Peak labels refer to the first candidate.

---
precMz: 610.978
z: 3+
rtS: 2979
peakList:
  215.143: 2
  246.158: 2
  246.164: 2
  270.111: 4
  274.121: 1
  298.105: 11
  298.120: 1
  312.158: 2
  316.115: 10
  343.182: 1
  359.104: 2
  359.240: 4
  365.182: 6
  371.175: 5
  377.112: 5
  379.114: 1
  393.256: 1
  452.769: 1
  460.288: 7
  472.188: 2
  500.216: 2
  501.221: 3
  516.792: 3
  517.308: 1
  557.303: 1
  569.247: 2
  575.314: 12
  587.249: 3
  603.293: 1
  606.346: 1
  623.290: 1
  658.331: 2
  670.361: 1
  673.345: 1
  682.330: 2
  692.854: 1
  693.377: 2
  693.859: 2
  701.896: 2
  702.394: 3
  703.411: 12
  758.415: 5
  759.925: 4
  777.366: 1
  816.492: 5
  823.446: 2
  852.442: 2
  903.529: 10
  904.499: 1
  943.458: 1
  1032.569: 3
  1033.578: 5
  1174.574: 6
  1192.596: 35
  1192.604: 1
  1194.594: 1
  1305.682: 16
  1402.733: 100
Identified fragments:
ion	m/z
y_12	1402.733
y_10	1192.596
y_11	1305.682
y_6	703.411
y_5	575.314
b_3-H2O	298.105
b_3	316.115
y_8	903.529
y_4	460.288
y_10-H2O	1174.574
y_7	816.492
internal PIC(+57.02)	371.175
y_13++	758.415
internal C(+57.02)ES	377.112
y_3	359.240
y_9++	516.792
internal PIC(+57.02)ES	587.249
y_9	1032.569
internal C(+57.02)ES-H2O	359.104
y_2	246.158
internal PIC(+57.02)E	500.216
y_5-H2O	557.303
internal IC(+57.02)	274.121
Putative peptide: EGELPIC(+57.02)ESLKDTIAR
Conf.: near certain
Mods: carbamidomethylation on C7
Molecular formula: C77H131N21O28S
Matched intensity: 79%
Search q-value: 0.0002
Stretches of unproven order: E1-E3, A15-R16

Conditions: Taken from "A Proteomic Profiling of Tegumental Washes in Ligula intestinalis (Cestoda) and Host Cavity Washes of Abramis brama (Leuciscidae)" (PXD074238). Conditions of this sample: extract: PBS wash with protease inhibitors. Digestion was done with trypsin. Spectrometer: timsTOF Pro.